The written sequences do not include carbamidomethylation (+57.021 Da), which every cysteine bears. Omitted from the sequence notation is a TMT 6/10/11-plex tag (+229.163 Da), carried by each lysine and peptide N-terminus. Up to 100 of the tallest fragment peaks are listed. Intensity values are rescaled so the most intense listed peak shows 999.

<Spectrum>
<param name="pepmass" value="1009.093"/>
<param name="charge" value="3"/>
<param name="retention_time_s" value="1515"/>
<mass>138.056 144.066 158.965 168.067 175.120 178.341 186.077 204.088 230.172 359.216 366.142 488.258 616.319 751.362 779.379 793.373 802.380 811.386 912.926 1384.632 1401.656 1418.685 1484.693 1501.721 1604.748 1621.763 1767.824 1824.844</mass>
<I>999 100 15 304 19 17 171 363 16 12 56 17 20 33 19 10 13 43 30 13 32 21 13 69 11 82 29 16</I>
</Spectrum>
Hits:
1. EEQYN[+1606.5867]STYR | 0.90
Modified residues: an N-glycan of composition HexNAc4Hex4Fuc1 on N5
Elemental formula: C120[13C]4H194N19[15N]O66
Theoretical neutral mass: 3024.2544 Da
Explained intensity: 91%
Bonds covered: 5 of 8
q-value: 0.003
Precursor neutral mass: 3024.257 Da
Peak identities: oxonium HexNAc fragment (138.056), oxonium HexNAc (204.088), oxonium HexNAc-2H2O (168.067), oxonium HexNAc-H2O (186.077), oxonium HexNAc fragment (144.066), Y1 (1621.763), oxonium HexHexNAc (366.142), Y1(2+) (811.386), Y2(2+) (912.926), Y1+Fuc (1767.824), Y0 (1418.685), b3 (616.319), y1 (175.120), b4 (779.379), b2 (488.258), intact tag (230.172), Y2 (1824.844), b1 (359.216)

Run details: The study's record names Homo sapiens and Rattus norvegicus. Proteolytic enzyme: trypsin. Spectra from Orbitrap Fusion Lumos, fragmentation method HCD.